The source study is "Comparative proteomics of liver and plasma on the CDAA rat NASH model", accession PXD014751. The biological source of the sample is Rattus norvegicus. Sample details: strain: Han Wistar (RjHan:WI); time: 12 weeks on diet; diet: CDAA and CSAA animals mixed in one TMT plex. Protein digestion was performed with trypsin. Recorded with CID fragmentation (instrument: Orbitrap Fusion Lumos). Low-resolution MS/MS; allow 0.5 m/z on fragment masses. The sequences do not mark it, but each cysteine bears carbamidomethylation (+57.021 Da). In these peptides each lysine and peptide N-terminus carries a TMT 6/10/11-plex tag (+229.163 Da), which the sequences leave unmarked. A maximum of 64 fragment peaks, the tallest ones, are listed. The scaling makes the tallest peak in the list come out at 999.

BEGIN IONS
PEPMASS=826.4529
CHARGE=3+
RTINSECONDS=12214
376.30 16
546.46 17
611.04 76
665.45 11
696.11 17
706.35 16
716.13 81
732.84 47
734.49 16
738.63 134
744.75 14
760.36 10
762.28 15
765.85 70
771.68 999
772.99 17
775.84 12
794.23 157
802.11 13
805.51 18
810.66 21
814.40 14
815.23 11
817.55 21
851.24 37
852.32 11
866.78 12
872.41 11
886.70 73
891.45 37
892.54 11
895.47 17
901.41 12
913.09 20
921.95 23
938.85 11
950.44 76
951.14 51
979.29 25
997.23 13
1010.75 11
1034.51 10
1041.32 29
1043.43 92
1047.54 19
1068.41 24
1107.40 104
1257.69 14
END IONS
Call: IDFEKEPLGVNAQGQQVF - secure, 99%
Backbone bonds with an ion: 11 of 17; Taxon: Rattus norvegicus; Cleavage: one end was not made by the enzyme
Assigned peaks: 771.68 b17³⁺ | 794.23 b10²⁺ | 1107.40 b16²⁺ | 1043.43 b15²⁺ | 716.13 b8²⁺ | 950.44 b13²⁺ | 611.04 b6²⁺ | 886.70 b12²⁺ | 851.24 b11²⁺ | 891.45 y8 | 979.29 b14²⁺ | 1068.41 y17²⁺ | 892.54 y8+i